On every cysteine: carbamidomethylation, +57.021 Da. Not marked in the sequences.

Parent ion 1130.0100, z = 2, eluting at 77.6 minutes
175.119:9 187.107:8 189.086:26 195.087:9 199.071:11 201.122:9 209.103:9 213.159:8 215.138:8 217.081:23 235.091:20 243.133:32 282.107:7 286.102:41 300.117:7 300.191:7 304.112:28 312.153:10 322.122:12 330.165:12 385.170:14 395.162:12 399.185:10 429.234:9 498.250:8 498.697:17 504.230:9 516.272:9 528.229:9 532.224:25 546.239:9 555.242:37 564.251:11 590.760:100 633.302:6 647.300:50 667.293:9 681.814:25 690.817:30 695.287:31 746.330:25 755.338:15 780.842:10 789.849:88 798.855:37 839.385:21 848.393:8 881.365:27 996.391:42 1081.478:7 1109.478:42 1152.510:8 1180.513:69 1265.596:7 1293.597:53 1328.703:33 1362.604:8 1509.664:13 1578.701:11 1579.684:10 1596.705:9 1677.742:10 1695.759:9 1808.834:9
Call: HGAEHYWDLALSESVLESTD (confidence 99%)
Chemical formula: C99H143N25O36 | Calculated mass: 2258.0128 Da | Error: -3.2 ppm | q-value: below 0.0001 | Protein match: U4/U6 small nuclear ribonucleoprotein Prp3 (Prpf3, Q922U1) | Location: 664-683 | Observed mass: 2258.005 Da | Stretches of unproven order: H1-G2, A3-E4, L16-E17, T19-D20
Fragment ions: 187.11 [int SV] | 189.09 [int ST] | 195.09 [b2+] | 201.12 [int LS] | 213.16 [int VL] | 215.14 [int LE-CO] | 217.08 [y2-H2O+] | 235.09 [y2+] | 243.13 [int LE] | 300.19 [int SVL] | 304.11 [y3-H2O+] | 312.15 [int LSE-H2O] | 322.12 [y3+] | 330.17 [int LSE] | 395.16 [b4+] | 429.23 [int ESVL] | 504.23 [a5+] | 532.22 [b5+] | 546.24 [y5-H2O+] | 564.25 [y5+] | 590.76 [b10++] | 647.30 [b11++] | 667.29 [a6+] | 681.81 [b12-H2O++] | 690.82 [b12++] | 695.29 [b6+] | 746.33 [b13-H2O++] | 755.34 [b13++] | 789.85 [b14-H2O++] | 798.86 [b14++] | 839.39 [b15-H2O++] | 848.39 [b15++] | 881.37 [b7+] | 996.39 [b8+] | 1081.48 [a9+] | 1109.48 [b9+] | 1152.51 [a10+] | 1180.51 [b10+] | 1265.60 [a11+] | 1293.60 [b11+] | 1509.66 [b13+] | 1578.70 [b14-H2O+] | 1596.71 [b14+] | 1695.76 [b15+]

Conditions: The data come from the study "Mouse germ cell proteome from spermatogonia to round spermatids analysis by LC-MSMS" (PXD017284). The analysed material came from Mus musculus. Sample conditions: material: male germ cells; fraction: fraction 1. Protein cleavage by trypsin. Tandem mass spectra were obtained on Q Exactive HF by means of HCD fragmentation.